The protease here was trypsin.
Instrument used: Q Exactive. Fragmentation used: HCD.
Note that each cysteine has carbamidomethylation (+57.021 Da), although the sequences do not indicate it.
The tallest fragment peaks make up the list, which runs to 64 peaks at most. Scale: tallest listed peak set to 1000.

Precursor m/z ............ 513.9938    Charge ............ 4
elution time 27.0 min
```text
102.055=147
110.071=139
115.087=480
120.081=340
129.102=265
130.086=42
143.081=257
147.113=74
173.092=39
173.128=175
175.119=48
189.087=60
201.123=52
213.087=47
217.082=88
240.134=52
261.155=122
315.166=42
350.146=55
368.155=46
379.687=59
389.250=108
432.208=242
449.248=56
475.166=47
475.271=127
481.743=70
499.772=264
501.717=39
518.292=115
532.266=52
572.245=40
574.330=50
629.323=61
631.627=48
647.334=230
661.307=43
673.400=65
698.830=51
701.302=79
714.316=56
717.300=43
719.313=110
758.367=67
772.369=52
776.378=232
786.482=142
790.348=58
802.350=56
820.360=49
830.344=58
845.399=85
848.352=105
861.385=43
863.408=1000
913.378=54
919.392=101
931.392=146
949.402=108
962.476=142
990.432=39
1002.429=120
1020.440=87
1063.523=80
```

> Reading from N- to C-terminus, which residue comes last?
The residue is lysine (K).

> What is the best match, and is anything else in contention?
AAETHFGFETVSEEEKGGK (very strong)

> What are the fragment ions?
imm(E) at 102.06, imm(H) at 110.07, a2 at 115.09, imm(F) at 120.08, y1-H2O at 129.10, y1-NH3 at 130.09, b2 at 143.08, y1 at 147.11, int(TV-CO) at 173.13, int(SE-CO) at 189.09, int(TV) at 201.12, int(SE) at 217.08, y3 at 261.16, y6-H2O++ at 315.17, int(ETH-H2O) at 350.15, int(ETH) at 368.16, y7-H2O++ at 379.69, y4 at 389.25, y8++ at 432.21, int(SEEE) at 475.17, y9++ at 481.74, y5 at 518.29, y10++ at 532.27, y6-H2O at 629.32, y6 at 647.33, y18+++ at 661.31, y13++ at 698.83, b7 at 714.32, y7-H2O at 758.37, y14++ at 772.37, y7 at 776.38, y8-H2O at 845.40, b8 at 861.39, y8 at 863.41, y9 at 962.48, b9 at 990.43, y10 at 1063.52

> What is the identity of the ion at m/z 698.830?
m/z 698.830 represents y13++, namely the last 13 residues (GFETVSEEEKGGK), charge 2+.

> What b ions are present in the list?
b2, b7, b8 and b9.

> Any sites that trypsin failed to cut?
1 (after K16).